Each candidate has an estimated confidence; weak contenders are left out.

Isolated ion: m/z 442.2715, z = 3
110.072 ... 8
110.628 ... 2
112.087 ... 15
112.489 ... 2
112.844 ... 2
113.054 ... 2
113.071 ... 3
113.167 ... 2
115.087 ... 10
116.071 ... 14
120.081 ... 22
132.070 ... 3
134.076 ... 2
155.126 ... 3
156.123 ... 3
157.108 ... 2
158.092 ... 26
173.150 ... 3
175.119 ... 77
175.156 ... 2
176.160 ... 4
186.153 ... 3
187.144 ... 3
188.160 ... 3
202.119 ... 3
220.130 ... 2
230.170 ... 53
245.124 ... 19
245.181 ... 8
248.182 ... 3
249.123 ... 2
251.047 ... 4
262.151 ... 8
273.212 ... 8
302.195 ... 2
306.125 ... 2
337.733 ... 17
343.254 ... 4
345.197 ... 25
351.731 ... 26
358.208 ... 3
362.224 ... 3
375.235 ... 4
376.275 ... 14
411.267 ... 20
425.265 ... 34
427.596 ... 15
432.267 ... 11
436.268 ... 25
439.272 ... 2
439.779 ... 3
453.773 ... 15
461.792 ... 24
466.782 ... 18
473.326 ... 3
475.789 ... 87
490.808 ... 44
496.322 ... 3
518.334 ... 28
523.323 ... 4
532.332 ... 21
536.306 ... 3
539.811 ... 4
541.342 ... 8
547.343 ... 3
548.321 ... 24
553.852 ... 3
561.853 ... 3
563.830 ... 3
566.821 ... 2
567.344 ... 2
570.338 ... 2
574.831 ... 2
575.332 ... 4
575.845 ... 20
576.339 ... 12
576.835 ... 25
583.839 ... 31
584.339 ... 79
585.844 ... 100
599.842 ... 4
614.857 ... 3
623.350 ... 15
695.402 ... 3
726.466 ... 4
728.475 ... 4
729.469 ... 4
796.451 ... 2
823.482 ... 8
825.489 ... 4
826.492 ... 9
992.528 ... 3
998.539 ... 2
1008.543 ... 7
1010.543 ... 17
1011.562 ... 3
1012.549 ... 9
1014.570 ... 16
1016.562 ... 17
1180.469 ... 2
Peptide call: [TMT6plex]-DK[TMT6plex]FTISR (prob. 0.98)
Calculated mass: 1323.7916 Da | Precursor mass error: +0.8 ppm | Intensity explained: 44% | Bond coverage: 6 of 6 | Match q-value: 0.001
Peak identities: imm(R-NH3) 112.087 | imm(F) 120.081 | y1-H2O 157.108 | y1-NH3 158.092 | y1 175.119 | whole tag 230.170 | y2-NH3 245.124 | y2 262.151 | b1 345.197 | b2++ 351.731 | y3-NH3 358.208 | y3 375.235 | b3++ 425.265 | prec-H2O+++ 436.268 | b4-H2O++ 466.782 | b4++ 475.789 | y6++ 490.808 | b5-H2O++ 523.323 | b5++ 532.332 | b6++ 575.845 | y5 623.350

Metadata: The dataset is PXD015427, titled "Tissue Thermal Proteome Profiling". Species of origin: Rattus norvegicus. The sample was digested using trypsin. Peptides were fragmented with HCD and the spectra were recorded on Q Exactive.